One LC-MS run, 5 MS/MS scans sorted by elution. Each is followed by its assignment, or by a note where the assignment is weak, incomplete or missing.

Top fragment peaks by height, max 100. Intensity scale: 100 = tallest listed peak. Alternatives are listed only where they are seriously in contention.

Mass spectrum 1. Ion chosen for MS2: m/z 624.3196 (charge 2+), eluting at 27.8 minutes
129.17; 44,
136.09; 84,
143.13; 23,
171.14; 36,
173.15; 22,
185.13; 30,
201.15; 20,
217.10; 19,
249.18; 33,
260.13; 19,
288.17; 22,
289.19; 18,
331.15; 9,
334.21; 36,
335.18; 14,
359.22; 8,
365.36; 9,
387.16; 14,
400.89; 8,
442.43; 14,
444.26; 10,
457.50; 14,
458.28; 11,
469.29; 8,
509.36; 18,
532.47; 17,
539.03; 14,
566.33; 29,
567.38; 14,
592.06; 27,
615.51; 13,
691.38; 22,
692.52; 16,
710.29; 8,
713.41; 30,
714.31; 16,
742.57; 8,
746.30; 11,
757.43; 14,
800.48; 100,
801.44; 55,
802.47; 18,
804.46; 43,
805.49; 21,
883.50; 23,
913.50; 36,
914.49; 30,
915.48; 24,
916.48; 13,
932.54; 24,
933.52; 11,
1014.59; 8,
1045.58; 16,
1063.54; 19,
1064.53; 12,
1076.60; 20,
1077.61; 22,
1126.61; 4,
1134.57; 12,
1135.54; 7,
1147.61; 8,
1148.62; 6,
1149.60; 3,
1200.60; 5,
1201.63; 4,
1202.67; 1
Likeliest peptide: LAMQLEEQASK
Assignment confidence: probable
Formula: C52H90N14O19S | Precursor error: +1.5 ppm | Matched intensity: 26% | Bonds covered: 6 of 10 | Organism: Mus musculus
Ion assignments:
129.17: y1-H2O
185.13: b2
217.10: y2-NH3
288.17: a3 or y3-NH3
444.26: b4
532.47: y9++
615.51: p-H2O++
691.38: y6
804.46: y7
805.49: y7 M+1
932.54: y8
933.52: y8 M+1
1014.59: b9
1045.58: y9-H2O
1063.54: y9
1064.53: y9 M+1
1134.57: y10
1135.54: y10 M+1

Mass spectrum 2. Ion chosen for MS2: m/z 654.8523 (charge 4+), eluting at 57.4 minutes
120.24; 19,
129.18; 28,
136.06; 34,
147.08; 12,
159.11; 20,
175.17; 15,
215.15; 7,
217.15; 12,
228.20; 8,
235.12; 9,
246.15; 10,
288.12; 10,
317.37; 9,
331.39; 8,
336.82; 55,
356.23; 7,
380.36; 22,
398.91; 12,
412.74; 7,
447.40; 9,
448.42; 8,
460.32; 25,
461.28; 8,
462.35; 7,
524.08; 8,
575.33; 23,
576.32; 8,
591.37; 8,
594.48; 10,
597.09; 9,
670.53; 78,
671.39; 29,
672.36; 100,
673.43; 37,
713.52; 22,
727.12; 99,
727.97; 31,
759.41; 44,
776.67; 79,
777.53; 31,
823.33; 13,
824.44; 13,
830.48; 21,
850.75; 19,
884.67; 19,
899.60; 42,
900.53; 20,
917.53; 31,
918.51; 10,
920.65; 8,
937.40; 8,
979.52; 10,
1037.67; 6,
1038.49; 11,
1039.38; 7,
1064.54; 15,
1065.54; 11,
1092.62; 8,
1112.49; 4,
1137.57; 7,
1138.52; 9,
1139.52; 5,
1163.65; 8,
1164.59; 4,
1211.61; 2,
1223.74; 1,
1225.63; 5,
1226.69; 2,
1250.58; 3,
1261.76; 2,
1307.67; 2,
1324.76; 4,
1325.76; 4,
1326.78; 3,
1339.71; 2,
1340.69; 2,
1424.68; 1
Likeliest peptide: not identified

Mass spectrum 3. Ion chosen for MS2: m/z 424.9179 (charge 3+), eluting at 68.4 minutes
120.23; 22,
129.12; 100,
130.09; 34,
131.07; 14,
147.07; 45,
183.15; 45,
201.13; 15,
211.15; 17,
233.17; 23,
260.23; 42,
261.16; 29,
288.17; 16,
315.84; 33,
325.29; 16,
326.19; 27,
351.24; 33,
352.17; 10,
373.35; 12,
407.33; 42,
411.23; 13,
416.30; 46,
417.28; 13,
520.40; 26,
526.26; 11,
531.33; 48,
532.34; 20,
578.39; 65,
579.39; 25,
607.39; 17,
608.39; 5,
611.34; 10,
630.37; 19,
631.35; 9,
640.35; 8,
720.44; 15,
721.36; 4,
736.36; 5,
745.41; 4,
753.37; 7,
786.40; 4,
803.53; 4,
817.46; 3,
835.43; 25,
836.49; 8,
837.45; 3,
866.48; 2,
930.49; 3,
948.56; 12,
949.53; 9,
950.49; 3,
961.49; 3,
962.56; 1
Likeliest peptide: unidentified

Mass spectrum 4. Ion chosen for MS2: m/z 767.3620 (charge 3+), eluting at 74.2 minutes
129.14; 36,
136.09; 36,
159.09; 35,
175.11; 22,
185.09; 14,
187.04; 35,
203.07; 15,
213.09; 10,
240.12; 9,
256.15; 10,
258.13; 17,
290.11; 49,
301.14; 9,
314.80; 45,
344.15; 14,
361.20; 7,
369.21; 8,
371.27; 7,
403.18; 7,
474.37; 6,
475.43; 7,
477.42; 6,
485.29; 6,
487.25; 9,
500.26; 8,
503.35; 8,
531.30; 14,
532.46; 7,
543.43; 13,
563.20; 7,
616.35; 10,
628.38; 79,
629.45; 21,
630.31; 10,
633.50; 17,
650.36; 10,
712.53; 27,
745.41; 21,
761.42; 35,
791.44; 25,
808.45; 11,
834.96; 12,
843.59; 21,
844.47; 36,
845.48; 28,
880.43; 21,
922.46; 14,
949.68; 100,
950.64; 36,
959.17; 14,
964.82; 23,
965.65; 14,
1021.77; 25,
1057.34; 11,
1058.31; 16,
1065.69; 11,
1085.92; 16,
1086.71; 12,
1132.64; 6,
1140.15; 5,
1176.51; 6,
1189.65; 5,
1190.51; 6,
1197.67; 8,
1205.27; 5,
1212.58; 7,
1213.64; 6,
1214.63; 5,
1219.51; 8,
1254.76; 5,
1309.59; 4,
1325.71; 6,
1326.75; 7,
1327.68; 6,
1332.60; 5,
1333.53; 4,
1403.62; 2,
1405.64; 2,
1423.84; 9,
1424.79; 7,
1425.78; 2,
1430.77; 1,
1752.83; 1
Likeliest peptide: SVCIPDMMPHIQLADSAEQSK
Assignment confidence: probable
Formula: C96H158N26O33S3 | Precursor error: -0.2 ppm | Matched intensity: 34% | Bonds covered: 8 of 20 | Organism: Mus musculus
Ion assignments:
129.14: y1-H2O
159.09: a2
187.04: b2
290.11: b3
344.15: y3-H2O
403.18: b4
500.26: b5
633.50: y17+++
712.53: y13++
761.42: p-H2O+++
843.59: y15++
949.68: y17++
1057.34: y19++
1189.65: y11
1309.59: y12-NH3
1326.75: y12
1327.68: y12 M+1
1423.84: y13
1424.79: y13 M+1

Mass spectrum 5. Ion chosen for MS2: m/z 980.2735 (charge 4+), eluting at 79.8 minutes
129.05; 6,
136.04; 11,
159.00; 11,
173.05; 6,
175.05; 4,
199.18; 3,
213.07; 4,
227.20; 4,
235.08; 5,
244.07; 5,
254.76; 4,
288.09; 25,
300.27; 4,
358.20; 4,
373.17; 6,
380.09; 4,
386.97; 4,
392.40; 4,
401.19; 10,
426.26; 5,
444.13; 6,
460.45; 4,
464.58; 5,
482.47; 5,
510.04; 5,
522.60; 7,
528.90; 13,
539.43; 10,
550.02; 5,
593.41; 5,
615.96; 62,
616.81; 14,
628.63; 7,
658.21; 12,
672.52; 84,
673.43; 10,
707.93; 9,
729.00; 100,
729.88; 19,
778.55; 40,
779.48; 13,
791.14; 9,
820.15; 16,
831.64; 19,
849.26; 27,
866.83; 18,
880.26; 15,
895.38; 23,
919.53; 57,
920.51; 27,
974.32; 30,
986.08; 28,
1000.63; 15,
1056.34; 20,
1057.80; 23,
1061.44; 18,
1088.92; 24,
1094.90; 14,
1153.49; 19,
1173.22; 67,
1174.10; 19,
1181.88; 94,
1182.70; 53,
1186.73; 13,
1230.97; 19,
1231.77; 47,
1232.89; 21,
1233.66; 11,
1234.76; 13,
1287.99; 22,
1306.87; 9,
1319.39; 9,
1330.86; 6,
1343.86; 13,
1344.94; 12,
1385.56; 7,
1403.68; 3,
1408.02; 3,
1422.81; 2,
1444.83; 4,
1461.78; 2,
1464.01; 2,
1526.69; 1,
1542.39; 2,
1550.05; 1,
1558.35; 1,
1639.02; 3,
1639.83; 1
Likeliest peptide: no confident match

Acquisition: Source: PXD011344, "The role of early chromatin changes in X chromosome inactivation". Source species: Mus musculus. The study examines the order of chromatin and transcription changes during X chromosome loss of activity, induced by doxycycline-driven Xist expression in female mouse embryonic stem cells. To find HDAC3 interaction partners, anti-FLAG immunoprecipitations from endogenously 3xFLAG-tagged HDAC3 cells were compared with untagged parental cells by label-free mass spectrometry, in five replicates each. The sample: strain: TX1072 female embryonic stem cell line or derived clone; material: embryonic stem cell nuclear extract; extract: anti-FLAG immunoprecipitation, on-bead digest. Cleavage enzyme: trypsin. Instrument: Orbitrap Fusion; fragmentation: HCD. Fragment masses are of low resolution, good to about 0.5 m/z.